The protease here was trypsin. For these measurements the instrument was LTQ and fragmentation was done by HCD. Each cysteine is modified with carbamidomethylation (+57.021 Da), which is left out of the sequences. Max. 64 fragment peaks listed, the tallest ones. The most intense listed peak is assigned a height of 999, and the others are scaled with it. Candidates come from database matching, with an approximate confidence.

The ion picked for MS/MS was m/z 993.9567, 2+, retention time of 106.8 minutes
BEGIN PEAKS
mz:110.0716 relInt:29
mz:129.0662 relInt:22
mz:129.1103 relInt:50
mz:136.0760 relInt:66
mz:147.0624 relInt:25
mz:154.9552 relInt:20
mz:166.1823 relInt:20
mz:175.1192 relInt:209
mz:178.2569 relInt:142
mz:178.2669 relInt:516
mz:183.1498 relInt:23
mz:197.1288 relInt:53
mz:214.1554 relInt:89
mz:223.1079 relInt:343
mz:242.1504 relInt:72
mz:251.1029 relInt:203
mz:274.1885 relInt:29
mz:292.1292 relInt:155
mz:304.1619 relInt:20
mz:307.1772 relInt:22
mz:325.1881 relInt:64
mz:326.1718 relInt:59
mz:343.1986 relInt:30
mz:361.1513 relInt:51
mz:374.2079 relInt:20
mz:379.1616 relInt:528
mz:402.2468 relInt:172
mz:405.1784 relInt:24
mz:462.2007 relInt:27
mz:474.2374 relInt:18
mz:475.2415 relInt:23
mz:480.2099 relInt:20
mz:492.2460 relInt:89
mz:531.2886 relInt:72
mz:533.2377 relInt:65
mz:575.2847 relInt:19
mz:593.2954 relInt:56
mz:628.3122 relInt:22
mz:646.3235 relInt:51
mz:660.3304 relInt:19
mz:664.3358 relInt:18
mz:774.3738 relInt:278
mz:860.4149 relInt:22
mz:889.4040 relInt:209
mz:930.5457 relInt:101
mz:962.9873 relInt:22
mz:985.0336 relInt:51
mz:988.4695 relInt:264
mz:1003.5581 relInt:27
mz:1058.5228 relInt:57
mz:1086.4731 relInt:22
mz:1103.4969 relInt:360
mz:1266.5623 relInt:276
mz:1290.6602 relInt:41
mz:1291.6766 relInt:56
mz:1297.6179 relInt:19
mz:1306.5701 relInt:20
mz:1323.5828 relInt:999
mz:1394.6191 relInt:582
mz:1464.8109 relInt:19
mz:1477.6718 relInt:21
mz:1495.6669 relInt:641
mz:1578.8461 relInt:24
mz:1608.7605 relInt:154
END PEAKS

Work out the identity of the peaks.
129.0662 [int. AG], 136.0760 [imm. Y], 175.1192 [y1], 214.1554 [int. QI-CO], 223.1079 [a2], 242.1504 [int. QI], 251.1029 [b2], 274.1885 [y2], 292.1292 [int. YQ], 325.1881 [int. QIT-H2O], 343.1986 [int. QIT], 361.1513 [b3-H2O], 379.1616 [b3], 402.2468 [y4], 474.2374 [b4-H2O], 492.2460 [b4], 531.2886 [y5], 575.2847 [b5-H2O], 593.2954 [b5], 646.3235 [b6-H2O], 660.3304 [y6], 664.3358 [b6], 774.3738 [y7], 889.4040 [y8], 988.4695 [y9], 1086.4731 [y10-NH3], 1103.4969 [y10], 1266.5623 [y11], 1323.5828 [y12], 1394.6191 [y13], 1495.6669 [y14], 1608.7605 [y15]

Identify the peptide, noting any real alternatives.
{"SYQITAGYDVDNEEGAVR": "99%"}

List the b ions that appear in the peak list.
b2, b3, b4, b5 and b6.

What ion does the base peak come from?
The peak at m/z 1323.5828 is assigned to y12, which represents the last 12 residues (GYDVDNEEGAVR), charge 1+.

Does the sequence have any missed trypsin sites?
The peptide contains none.

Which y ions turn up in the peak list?
y1, y2, y4, y5, y6, y7, y8, y9, y10, y11, y12, y13, y14 and y15.